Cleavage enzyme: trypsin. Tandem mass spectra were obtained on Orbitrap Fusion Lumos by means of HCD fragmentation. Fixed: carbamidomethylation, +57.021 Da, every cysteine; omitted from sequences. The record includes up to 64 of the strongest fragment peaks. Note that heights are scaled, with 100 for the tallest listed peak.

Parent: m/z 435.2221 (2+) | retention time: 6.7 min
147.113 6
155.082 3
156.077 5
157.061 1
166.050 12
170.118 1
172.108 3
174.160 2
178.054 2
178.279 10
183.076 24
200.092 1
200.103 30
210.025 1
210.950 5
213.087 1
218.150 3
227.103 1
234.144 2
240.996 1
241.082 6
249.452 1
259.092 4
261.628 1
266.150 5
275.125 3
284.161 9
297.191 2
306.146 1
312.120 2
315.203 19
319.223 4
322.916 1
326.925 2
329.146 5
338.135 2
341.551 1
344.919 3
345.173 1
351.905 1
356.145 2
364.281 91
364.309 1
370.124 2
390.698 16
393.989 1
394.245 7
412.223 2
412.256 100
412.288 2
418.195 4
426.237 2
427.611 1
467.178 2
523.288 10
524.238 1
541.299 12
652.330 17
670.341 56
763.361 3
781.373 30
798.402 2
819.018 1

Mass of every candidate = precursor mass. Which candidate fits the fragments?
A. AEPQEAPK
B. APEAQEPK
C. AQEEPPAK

(C)
Compare the matched b and y ions: 3 for A, 2 for B and 9 for C.

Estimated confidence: 99%
Fragment assignments:
147.113  y1
172.108  a2
183.076  b2-NH3
200.103  b2
218.150  y2
227.103  int(EP)
241.082  int(EE-H2O)
259.092  int(EE)
266.150  int(PPA)
297.191  y3-H2O
312.120  b3-NH3
315.203  y3
329.146  b3
338.135  int(EEP-H2O)
356.145  int(EEP)
390.698  y7-H2O++
394.245  y4-H2O
412.256  y4
523.288  y5-H2O
541.299  y5
652.330  y6-H2O
670.341  y6
781.373  y7-NH3
798.402  y7